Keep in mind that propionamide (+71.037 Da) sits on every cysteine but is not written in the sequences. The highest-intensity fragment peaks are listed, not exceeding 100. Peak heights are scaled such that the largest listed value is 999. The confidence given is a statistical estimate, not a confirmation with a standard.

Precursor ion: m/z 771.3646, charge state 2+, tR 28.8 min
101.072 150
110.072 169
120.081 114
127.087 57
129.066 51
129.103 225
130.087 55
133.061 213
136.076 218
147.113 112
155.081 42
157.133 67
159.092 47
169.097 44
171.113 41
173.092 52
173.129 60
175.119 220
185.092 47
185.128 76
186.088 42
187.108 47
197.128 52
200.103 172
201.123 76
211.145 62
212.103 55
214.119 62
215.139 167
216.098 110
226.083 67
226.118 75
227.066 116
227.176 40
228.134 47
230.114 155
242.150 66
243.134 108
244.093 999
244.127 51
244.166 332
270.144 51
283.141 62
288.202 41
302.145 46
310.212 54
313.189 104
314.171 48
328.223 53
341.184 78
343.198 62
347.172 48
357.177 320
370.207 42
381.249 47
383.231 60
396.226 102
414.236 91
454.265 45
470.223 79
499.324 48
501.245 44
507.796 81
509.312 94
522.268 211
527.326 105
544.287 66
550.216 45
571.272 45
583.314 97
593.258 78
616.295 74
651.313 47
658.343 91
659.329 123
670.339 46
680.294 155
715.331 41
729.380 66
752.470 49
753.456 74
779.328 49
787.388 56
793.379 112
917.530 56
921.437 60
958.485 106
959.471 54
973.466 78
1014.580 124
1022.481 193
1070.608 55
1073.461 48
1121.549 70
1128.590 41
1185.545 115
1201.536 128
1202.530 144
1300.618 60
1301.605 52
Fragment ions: 244.093 -> b2; 244.166 -> y2; 357.177 -> b3; 129.103 -> y1-H2O; 136.076 -> imm Y; 1022.481 -> y9; 680.294 -> y6; 101.072 -> imm Q; 227.066 -> b2-NH3; 1185.545 -> y10; 147.113 -> y1; 793.379 -> y7; 216.098 -> a2; 958.485 -> y9-CH4SO; 593.258 -> y5; 341.184 -> y3-H2O; 616.295 -> y6-CH4SO; 1121.549 -> y10-CH4SO; 226.083 -> b2-H2O; 729.380 -> y7-CH4SO; 343.198 -> internal TQL; 921.437 -> y8; 130.087 -> y1-NH3
Rank 1: DQLYTQLSSM[+15.9949]DPK
Certainty: 99%
Modifications: oxidation on M10
Mass error: +4.4 ppm
Cleavages seen: 9 of 12
Termini: one end was not made by the enzyme
Order not shown by the fragments: D1-Q2, S9-D11

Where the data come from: Cleavage enzyme: trypsin. Measured on Q Exactive.